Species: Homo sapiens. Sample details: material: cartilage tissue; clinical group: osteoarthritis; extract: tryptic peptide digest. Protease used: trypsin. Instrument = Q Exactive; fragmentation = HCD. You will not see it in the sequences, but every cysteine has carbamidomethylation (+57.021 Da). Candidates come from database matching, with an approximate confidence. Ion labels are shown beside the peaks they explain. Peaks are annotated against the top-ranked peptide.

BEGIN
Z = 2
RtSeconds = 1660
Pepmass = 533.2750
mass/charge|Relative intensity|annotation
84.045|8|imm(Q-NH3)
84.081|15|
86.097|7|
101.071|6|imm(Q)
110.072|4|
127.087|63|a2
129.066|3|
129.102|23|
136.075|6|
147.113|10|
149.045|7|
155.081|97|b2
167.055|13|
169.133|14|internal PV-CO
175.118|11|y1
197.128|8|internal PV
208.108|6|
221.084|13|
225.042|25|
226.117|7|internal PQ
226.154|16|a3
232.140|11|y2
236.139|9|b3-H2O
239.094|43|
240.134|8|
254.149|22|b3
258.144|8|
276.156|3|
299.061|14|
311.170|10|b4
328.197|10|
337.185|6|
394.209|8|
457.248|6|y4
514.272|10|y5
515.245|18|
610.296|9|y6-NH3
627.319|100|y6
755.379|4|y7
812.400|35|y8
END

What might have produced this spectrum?
GPVGQP[+15.9949]GPQGR (probable)